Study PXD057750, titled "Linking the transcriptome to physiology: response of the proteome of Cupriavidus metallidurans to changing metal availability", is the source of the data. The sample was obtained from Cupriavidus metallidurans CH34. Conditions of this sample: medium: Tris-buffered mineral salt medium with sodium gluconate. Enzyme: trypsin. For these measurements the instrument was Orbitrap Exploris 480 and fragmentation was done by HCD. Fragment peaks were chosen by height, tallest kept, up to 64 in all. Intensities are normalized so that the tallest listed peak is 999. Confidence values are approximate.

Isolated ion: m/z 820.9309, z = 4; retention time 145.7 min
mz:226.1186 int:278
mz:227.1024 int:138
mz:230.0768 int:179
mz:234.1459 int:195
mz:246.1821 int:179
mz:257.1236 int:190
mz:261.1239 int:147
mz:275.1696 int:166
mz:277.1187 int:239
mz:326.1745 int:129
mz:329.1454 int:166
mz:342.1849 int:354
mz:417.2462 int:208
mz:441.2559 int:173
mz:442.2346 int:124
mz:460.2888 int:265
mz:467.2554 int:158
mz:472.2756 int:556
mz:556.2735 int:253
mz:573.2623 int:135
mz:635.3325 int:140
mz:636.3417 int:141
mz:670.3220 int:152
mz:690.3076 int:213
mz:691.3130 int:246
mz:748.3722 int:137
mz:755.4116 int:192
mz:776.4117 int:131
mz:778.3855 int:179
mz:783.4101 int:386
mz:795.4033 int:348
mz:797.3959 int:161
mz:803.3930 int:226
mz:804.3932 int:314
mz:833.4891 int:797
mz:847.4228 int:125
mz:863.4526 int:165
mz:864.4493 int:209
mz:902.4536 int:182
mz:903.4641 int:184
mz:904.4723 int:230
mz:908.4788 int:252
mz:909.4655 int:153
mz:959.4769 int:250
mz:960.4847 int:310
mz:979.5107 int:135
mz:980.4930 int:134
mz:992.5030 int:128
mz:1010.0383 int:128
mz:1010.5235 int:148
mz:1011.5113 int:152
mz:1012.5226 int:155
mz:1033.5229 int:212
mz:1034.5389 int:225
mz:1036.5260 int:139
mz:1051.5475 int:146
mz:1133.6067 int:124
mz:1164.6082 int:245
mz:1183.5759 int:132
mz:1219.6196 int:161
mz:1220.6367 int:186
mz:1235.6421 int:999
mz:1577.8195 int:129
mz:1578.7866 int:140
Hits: {"GAGPALNDVLAGQVPIMVDNLPSSMPYIK(cam)AGK": "40%"}
What each peak is: 226.12 [AGP internal] | 257.12 [AGQ internal] | 275.17 [y(3)] | 329.15 [NDV internal] | 342.18 [PIM internal] | 417.25 [y(7)^2] | 460.29 [y(4)] | 467.26 [b(6)] | 670.32 [PIMVDN internal] | 778.39 [b(9)-NH3] | 795.40 [b(9)] | 833.49 [y(7)] | 904.47 [y(16)^2] | 908.48 [b(10)] | 979.51 [b(11)] | 1034.54 [y(9)-NH3] | 1036.53 [b(12)] | 1051.55 [y(9)] | 1164.61 [b(13)] | 1235.64 [y(11)] | 1577.82 [y(14)]